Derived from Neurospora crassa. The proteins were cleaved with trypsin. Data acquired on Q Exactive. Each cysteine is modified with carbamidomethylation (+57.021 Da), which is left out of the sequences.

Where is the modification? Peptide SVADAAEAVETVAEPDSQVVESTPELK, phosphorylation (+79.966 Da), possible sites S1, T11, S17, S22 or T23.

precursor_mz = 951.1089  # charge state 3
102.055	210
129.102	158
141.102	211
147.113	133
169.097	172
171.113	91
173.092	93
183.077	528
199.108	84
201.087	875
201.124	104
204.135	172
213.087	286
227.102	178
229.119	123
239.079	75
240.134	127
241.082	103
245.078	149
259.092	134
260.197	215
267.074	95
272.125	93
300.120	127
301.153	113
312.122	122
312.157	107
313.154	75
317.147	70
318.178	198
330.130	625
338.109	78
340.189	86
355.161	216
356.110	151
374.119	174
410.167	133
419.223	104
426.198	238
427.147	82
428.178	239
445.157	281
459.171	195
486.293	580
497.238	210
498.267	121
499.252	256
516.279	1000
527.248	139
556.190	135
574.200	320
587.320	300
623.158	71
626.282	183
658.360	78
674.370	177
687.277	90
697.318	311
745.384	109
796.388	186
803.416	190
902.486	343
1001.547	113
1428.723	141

Ion(s) b2+ at 267.074 and b3+ at 338.109: match for S1, no match for T11. Agreement with b2+ at 267.074, b3+ at 338.109 and y13+ at 1428.723 is found for S1 but not for S17. Compatible with y6+ at 674.370, y7+ at 803.416 and y8+ at 902.486: S1. Not compatible: S22. Site assignment: S1 (S(+79.97)VADAAEAVETVAEPDSQVVESTPELK).

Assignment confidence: 99%
Assigned peaks: y1+ = 147.113 | y2+ = 260.197 | y4+ = 486.293 | y6+ = 674.370 | y7+ = 803.416 | y8+ = 902.486 | y9+ = 1001.547 | y13+ = 1428.723 | b2+ = 267.074 | b3+ = 338.109 | y1-H2O+ = 129.102 | b2-H3PO4+ = 169.097 | b3-H3PO4+ = 240.134 | b4-H3PO4+ = 355.161 | b5-H3PO4+ = 426.198 | b6-H3PO4+ = 497.238 | b7-H3PO4+ = 626.282 | b8-H3PO4+ = 697.318 | b9-H3PO4+ = 796.388 | a2+ = 239.079 | internal AAE = 272.125 | internal PDS = 300.120 | internal PEL = 340.189 | internal PDSQ = 428.178 | internal PDSQV = 527.248 | imm. E = 102.055